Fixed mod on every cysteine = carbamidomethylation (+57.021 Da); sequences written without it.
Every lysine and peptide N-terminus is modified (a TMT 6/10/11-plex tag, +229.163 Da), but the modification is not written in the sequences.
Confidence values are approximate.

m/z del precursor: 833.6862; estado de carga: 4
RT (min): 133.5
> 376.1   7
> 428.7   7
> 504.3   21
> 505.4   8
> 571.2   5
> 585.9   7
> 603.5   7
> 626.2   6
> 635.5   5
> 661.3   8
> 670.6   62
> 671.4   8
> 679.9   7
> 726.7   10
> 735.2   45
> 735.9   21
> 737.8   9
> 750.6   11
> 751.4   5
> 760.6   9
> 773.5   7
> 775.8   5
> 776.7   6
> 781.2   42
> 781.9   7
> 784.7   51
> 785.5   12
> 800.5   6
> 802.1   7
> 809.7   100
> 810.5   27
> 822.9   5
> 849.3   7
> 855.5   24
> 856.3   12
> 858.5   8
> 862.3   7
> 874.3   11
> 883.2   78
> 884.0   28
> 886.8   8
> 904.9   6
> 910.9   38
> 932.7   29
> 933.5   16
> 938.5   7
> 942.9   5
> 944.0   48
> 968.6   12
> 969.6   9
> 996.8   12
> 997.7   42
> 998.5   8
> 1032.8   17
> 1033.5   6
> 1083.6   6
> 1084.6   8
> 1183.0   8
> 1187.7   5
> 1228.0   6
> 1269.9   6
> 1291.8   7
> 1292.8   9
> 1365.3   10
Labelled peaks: y2 +QK = 504.3, y3 +V = 603.5, y9²⁺ = 679.9, y11²⁺ +SD = 781.2, y12²⁺ +G = 809.7, y13²⁺ +F = 883.2, y14²⁺ +V = 932.7, y16²⁺ +AE = 1032.8, y19²⁺ +DGQ = 1183.0, b6 = 855.5, b7 +L = 968.6, b8 +D = 1083.6, b11²⁺ +GQA = 670.6, b13²⁺ +EV = 784.7, b15²⁺ +FG = 886.8, b22²⁺ = 1291.8, b23²⁺ +F = 1365.3, y4 or y18³⁺ = 750.6, y2 13C = 505.4, b7 13C = 969.6
Shortlist:
1. LLDGNLLDGQAEVFGSDDDHIQFVQK	0.99
Mods: only the fixed ones
Formula: C142[13C]8H233N35[15N]2O48
Calculated monoisotopic mass: 3330.7138 Da
Precursor error: +0.6 ppm
Protein: Influenza virus NS1A-binding protein (IVNS1ABP, Q9Y6Y0)
Species: Homo sapiens
Neutral mass: 3330.716 Da
Stretches of unproven order: L1-L6, G9-Q10, S16-D17, D18-Q22, Q25-K26

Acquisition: Species sampled: Homo sapiens. Sample details: fraction: 5. Cleavage enzyme: trypsin. Tandem mass spectra were obtained on Orbitrap Fusion Lumos by means of CID fragmentation. The fragment scans are low resolution (about ±0.5 m/z).